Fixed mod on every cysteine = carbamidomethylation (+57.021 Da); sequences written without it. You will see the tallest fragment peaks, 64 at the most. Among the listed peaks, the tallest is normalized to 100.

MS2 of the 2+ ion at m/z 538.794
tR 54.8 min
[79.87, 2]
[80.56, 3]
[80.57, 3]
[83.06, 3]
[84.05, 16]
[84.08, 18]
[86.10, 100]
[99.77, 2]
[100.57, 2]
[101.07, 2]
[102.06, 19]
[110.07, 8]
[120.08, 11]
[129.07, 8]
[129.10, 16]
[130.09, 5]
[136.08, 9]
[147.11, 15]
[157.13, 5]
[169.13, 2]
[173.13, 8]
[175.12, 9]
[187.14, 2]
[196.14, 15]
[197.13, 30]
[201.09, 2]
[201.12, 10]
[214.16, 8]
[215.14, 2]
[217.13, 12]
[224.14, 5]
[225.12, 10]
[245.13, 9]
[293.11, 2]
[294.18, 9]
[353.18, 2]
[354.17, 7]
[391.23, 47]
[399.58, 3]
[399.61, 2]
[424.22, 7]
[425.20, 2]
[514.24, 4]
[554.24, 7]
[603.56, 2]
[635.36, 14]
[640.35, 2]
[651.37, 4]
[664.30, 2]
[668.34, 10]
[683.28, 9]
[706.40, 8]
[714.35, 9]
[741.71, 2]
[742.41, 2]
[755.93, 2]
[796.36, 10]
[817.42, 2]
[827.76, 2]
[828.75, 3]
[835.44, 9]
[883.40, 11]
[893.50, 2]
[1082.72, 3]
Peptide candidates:
  QIEAPFPFK	secure
Share of listed intensity explained: 64%
Bonds covered: 6 of 8
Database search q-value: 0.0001
Protein: NADH dehydrogenase [ubiquinone] 1 beta subcomplex subunit 9 (G4VNA0)
Protein positions: 78-86
Observed mass: 1075.573 Da
Stretches of unproven order: Q1-I2, P5-F6
Fragment matches:
[79.87, 2] ?
[80.56, 3] ?
[80.57, 3] ?
[83.06, 3] ?
[84.05, 16] immonium E-H2O
[84.08, 18] immonium K-NH3
[86.10, 100] immonium L/I
[99.77, 2] ?
[100.57, 2] ?
[101.07, 2] a1
[102.06, 19] immonium E
[110.07, 8] ?
[120.08, 11] immonium F
[129.07, 8] ?
[129.10, 16] y1-H2O
[130.09, 5] y1-NH3
[136.08, 9] ?
[147.11, 15] y1
[157.13, 5] ?
[169.13, 2] ?
[173.13, 8] ?
[175.12, 9] ?
[187.14, 2] ?
[196.14, 15] ?
[197.13, 30] ?
[201.09, 2] internal EA
[201.12, 10] ?
[214.16, 8] a2
[215.14, 2] ?
[217.13, 12] internal PF-CO
[224.14, 5] b2-H2O
[225.12, 10] b2-NH3
[245.13, 9] internal PF
[293.11, 2] ?
[294.18, 9] y2
[353.18, 2] b3-H2O
[354.17, 7] b3-NH3
[391.23, 47] y3
[399.58, 3] ?
[399.61, 2] ?
[424.22, 7] b4-H2O
[425.20, 2] b4-NH3
[514.24, 4] ?
[554.24, 7] ?
[603.56, 2] ?
[635.36, 14] y5
[640.35, 2] ?
[651.37, 4] ?
[664.30, 2] ?
[668.34, 10] b6-H2O
[683.28, 9] ?
[706.40, 8] y6
[714.35, 9] ?
[741.71, 2] ?
[742.41, 2] ?
[755.93, 2] ?
[796.36, 10] ?
[817.42, 2] y7-H2O
[827.76, 2] ?
[828.75, 3] ?
[835.44, 9] y7
[883.40, 11] ?
[893.50, 2] ?
[1082.72, 3] ?

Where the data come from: The sample under study is from Schistosoma mansoni. The sample: material: esophageal fragment; time: adult, 45 days after mouse infection. Digest: trypsin.